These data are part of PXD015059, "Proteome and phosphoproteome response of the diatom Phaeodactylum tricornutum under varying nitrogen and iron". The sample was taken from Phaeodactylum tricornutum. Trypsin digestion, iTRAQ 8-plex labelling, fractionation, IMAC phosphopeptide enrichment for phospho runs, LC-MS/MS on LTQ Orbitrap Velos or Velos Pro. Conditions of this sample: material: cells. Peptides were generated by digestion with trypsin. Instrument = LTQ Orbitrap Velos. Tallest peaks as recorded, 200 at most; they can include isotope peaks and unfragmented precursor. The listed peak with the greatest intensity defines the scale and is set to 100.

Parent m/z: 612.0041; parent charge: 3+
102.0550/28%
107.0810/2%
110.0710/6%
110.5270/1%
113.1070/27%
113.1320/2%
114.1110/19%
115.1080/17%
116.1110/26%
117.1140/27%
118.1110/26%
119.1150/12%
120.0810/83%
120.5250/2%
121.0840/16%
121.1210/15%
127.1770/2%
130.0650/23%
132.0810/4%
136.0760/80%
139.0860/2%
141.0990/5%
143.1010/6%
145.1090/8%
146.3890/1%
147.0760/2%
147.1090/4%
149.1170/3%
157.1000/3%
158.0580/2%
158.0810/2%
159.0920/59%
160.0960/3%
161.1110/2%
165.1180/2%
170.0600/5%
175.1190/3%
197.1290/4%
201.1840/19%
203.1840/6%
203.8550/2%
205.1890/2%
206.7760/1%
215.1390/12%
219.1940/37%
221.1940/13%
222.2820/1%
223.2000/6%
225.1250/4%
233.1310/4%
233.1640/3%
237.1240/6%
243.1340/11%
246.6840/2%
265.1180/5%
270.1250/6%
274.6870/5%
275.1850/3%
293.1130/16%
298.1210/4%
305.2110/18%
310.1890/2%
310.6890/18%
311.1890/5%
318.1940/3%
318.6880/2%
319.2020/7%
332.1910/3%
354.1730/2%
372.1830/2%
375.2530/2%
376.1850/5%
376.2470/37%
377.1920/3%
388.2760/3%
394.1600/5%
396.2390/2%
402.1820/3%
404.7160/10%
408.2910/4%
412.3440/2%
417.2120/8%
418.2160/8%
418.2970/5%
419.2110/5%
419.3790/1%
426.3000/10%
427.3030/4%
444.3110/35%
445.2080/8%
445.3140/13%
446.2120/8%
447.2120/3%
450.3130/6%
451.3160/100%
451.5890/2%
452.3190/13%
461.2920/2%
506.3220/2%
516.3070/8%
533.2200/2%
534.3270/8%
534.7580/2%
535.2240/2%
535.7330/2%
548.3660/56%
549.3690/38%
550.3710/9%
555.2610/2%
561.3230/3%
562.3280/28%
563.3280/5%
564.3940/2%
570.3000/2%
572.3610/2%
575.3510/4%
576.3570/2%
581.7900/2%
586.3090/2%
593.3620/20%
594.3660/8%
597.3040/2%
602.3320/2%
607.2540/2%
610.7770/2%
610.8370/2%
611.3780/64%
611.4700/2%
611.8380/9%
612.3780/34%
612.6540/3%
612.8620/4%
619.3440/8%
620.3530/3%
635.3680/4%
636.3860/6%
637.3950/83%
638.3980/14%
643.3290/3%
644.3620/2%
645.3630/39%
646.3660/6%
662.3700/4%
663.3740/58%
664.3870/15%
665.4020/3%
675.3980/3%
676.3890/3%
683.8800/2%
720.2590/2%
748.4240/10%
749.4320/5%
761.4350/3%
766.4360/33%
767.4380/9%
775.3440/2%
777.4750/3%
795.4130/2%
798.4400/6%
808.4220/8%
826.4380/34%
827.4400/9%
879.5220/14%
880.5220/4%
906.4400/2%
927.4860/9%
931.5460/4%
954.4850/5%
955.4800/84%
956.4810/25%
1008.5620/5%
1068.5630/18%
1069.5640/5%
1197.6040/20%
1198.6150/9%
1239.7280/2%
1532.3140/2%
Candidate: [iTRAQ8plex]-AWTYELEWK[iTRAQ8plex] (0.99)
Modifications: an iTRAQ 8-plex tag on the N-terminus and an iTRAQ 8-plex tag on K9; Molecular formula: C74[13C]14H128N18[15N]2O22; Precursor error: -1.0 ppm; Intensity explained: 57%; Bond coverage: 8 of 8; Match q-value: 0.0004; Species: Phaeodactylum tricornutum
Labelled peaks: 102.0550 immonium E | 113.1070 reporter | 114.1110 reporter | 115.1080 reporter | 116.1110 reporter | 117.1140 reporter | 118.1110 reporter | 119.1150 reporter | 121.1210 reporter | 136.0760 immonium Y | 159.0920 immonium W | 160.0960 immonium W 13C | 215.1390 internal-EL-CO | 237.1240 internal-TY-CO | 243.1340 internal-EL | 265.1180 internal-TY | 293.1130 internal-YE | 305.2110 cleaved tag | 310.6890 y2-NH3++ | 311.1890 y2-NH3++ 13C | 319.2020 y2++ | 376.2470 b1+ | 394.1600 internal-TYE | 451.3160 y1+ | 452.3190 y1+ 13C | 534.3270 a2+ | 562.3280 b2+ | 563.3280 b2+ 13C | 637.3950 y2+ | 638.3980 y2+ 13C | 645.3630 b3-H2O+ | 646.3660 b3-H2O+ 13C | 663.3740 b3+ | 748.4240 y3-H2O+ | 749.4320 y3-H2O+ 13C | 766.4360 y3+ | 767.4380 y3+ 13C | 798.4400 a4+ | 808.4220 b4-H2O+ | 826.4380 b4+ | 827.4400 b4+ 13C | 879.5220 y4+ | 880.5220 y4+ 13C | 927.4860 a5+ | 955.4800 b5+ | 956.4810 b5+ 13C | 1008.5620 y5+ | 1068.5630 b6+ | 1069.5640 b6+ 13C | 1197.6040 b7+ | 1198.6150 b7+ 13C